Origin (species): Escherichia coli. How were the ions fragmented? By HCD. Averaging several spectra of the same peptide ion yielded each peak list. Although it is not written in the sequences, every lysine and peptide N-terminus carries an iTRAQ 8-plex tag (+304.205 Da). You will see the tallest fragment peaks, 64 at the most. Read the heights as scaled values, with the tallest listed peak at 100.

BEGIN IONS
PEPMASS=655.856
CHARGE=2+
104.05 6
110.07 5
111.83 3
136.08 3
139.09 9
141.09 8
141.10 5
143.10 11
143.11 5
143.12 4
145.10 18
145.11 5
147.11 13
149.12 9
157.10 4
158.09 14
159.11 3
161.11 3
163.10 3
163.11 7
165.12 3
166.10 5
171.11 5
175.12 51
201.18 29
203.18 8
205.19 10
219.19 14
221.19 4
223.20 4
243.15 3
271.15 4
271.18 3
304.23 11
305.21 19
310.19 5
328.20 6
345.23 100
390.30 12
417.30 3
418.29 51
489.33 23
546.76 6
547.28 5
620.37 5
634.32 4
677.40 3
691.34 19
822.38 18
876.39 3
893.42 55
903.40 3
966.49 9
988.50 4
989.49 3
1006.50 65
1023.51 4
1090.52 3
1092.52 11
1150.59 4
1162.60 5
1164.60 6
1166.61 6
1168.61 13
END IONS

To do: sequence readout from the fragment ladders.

Given a precursor m/z of 655.856 and a charge of 2+, the neutral mass equals 1309.697 Da.

From a start of water plus a proton (19.018), the y ions read from the C-terminal end:
y1 175.12: +156.10 = R
y3 345.23: +170.11 = maybe A + V, or G + L/I; order not shown
y5 547.28: +202.05 = maybe D + S; order not shown
y6 634.32: +87.04 = S
y7 691.34: +57.02 = G
y8 822.38: +131.04 = M
y9 893.42: +71.04 = A
Last y ion to whole peptide (MH+): 417.28 = L/I with the terminal +304.21

b ladder from the N-terminus, baseline proton = 1.007:
b1 418.29: +417.28 = L/I with the terminal +304.21
b2 489.33: +71.04 = A
b3 620.37: +131.04 = M
b4 677.40: +57.03 = G
b? 966.49: +289.09 = maybe C + W; order not shown
b? 1023.51: +57.02 = G
Interval from the last b ion to the full peptide (MH+ less H2O): 269.18 = maybe L/I + R; order not shown

Across the two ladders, b 1023.51 to the complement of y 175.12: 113.08 = L/I

Together the steps give LAMGS<gap 202.05>GLR, with each open stretch written as its mass. L = Leu or Ile.

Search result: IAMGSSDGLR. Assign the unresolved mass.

SD accounts for the 202.05 gap (calc. 202.059).
Calculated mass 1309.697 Da; observed 1309.697 Da.

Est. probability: 99%
Peak annotations: 104.05 -> imm. M | 143.12 -> int. GL-CO | 158.09 -> y(1)-NH3 | 171.11 -> int. GL | 175.12 -> y(1) | 271.18 -> y(2)-NH3 | 305.21 -> intact tag | 328.20 -> y(3)-NH3 | 345.23 -> y(3) | 390.30 -> a(1) | 418.29 -> b(1) | 489.33 -> b(2) | 547.28 -> y(5) | 620.37 -> b(3) | 634.32 -> y(6) | 677.40 -> b(4) | 691.34 -> y(7) | 822.38 -> y(8) | 876.39 -> y(9)-NH3 | 893.42 -> y(9) | 966.49 -> b(7) | 1023.51 -> b(8)